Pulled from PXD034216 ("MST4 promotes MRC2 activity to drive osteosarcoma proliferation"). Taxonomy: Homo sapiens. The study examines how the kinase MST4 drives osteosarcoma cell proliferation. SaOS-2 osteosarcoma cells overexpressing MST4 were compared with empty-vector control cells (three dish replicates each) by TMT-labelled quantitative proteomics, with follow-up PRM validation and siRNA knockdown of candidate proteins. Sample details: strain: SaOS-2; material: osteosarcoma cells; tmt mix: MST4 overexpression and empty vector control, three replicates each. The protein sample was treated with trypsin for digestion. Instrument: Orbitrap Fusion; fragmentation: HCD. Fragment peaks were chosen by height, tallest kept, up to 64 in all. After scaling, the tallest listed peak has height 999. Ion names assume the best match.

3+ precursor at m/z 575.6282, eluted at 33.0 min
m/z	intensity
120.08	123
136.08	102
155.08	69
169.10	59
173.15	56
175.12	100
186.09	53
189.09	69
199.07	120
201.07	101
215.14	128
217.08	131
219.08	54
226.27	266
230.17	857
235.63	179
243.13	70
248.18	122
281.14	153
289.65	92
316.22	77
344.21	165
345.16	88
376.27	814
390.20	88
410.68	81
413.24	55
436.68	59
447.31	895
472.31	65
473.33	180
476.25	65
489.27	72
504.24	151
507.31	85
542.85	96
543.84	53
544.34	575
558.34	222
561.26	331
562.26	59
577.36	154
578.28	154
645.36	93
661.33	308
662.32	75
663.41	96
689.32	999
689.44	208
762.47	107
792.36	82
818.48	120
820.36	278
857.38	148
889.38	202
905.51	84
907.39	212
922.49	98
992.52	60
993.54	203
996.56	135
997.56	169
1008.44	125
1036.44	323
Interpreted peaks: 186.09 GQ internal; 189.09 SE-CO internal; 199.07 SE-H2O internal; 201.07 MS-H2O internal; 215.14 EI-CO internal; 217.08 SE internal; 219.08 MS internal; 230.17 cleaved tag; 243.13 EI internal; 316.22 a1; 344.21 b1; 376.27 y1; 447.31 y2; 476.25 a2; 504.24 b2; 558.34 y3-H2O; 561.26 b3; 661.33 a4; 689.32 b4; 689.44 y4; 818.48 y5; 820.36 b5; 889.38 b6-H2O; 905.51 y6; 907.39 b6; 1008.44 a7; 1036.44 b7
Suggested sequence: (tmt)-NC(cam)GQMSEIEAK(tmt) - firm
Theoretical neutral mass: 1723.8639 Da
Error: -0.6 ppm
Matched intensity: 62%
Cleavages seen: 9 of 10
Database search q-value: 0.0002
Neutral mass: 1723.863 Da
Residues the ladder does not order: I8-E9